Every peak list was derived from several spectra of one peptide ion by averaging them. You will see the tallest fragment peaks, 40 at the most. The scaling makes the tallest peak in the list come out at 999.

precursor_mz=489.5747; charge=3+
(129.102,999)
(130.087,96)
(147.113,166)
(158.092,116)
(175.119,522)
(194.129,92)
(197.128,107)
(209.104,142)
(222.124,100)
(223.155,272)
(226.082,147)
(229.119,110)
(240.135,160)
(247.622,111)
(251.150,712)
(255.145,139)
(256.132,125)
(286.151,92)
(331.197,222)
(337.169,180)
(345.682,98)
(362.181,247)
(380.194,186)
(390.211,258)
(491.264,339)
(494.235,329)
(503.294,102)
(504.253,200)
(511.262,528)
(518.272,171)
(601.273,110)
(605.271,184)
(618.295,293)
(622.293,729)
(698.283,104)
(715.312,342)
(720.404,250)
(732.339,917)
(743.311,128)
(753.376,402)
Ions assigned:
175.119  y1
390.211  y3
504.253  y4
618.295  y5
732.339  y6
251.150  b2
380.194  b3
494.235  b4
247.622  b4²⁺
622.293  b5
158.092  y1-NH3
286.151  y2-NH3
601.273  y5-NH3
715.312  y6-NH3
362.181  b3-H2O
605.271  b5-NH3
223.155  a2
Putative peptide: HLENQINNNSQR (confidence 99%)
Calculated monoisotopic mass: 1465.7022 Da; Bond coverage: 9 of 11; Protein match: Uncharacterized protein YhhA (yhhA, P0ADX7); Organism: Escherichia coli; Residues the ladder does not order: H1-L2, S10-Q11

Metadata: Derived from Escherichia coli. Fragmentation: HCD.